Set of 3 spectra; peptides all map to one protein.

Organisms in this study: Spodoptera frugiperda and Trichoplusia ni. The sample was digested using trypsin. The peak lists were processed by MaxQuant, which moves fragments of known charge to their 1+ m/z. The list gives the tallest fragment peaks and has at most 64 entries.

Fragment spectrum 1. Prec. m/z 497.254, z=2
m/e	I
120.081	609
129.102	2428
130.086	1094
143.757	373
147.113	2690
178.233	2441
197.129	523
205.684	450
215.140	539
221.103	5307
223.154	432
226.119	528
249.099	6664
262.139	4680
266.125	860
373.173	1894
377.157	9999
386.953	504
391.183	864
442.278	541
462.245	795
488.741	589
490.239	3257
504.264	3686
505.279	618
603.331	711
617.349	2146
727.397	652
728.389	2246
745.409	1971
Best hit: [-17.0265]-QHQILEDK
ID confidence: very high
Fragment assignments: {"377.157": "b3", "249.099": "b2", "221.103": "a2", "262.139": "y2", "504.264": "y4", "490.239": "b4", "147.113": "y1", "129.102": "y1-H2O", "728.389": "y6-NH3", "617.349": "y5", "745.409": "y6", "373.173": "y3-H2O", "130.086": "y1-NH3", "391.183": "y3", "266.125": "int. HQ", "462.245": "a4", "603.331": "b5", "727.397": "y6-H2O", "488.741": "prec-NH3++"}

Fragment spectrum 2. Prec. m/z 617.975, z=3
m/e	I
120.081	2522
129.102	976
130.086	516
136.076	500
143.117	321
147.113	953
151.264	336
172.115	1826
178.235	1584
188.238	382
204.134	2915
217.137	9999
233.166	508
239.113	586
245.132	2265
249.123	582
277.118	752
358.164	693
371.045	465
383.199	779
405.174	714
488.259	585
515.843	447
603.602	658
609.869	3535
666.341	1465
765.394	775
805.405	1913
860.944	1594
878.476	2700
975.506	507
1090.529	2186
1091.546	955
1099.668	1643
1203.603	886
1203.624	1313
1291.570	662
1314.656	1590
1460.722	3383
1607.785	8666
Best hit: MLFEQIDNMRQEIGK
ID confidence: very high
Fragment assignments: {"217.137": "a2", "1607.785": "y13", "1460.722": "y12", "204.134": "y2", "120.081": "imm(F)", "245.132": "b2", "1090.529": "y9", "860.944": "y14++", "1314.656": "y11-NH3", "666.341": "y11++", "1203.624": "y10", "129.102": "y1-H2O", "147.113": "y1", "277.118": "int. FE", "405.174": "int. FEQ", "488.259": "y8++", "249.123": "int. FE-CO", "130.086": "y1-NH3", "975.506": "y8"}

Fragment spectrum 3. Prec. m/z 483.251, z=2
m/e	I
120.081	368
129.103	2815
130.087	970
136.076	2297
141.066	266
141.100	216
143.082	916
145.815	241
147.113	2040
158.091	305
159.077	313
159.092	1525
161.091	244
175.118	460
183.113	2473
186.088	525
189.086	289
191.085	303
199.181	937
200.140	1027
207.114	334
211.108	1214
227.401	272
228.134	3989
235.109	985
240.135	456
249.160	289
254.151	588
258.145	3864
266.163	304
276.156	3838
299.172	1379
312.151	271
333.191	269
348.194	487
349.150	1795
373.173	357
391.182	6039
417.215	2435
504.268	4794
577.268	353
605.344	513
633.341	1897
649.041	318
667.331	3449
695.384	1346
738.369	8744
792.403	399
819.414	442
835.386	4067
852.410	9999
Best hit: INAYIDEK
ID confidence: very high
Fragment assignments: {"852.410": "y7", "738.369": "y6", "391.182": "y3", "504.268": "y4", "835.386": "y7-NH3", "228.134": "b2", "258.145": "y2-H2O", "276.156": "y2", "667.331": "y5", "129.103": "y1-H2O", "136.076": "imm(Y)", "147.113": "y1", "349.150": "int. NAY", "299.172": "b3", "211.108": "b2-NH3", "200.140": "a2", "235.109": "int. AY", "130.087": "y1-NH3", "186.088": "int. NA", "348.194": "int. AYI", "373.173": "y3-H2O", "207.114": "int. AY-CO", "158.091": "int. NA-CO"}

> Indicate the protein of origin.
Nucleoprotein TPR (LOC113495827, A0A7E5VQQ7, Trichoplusia ni).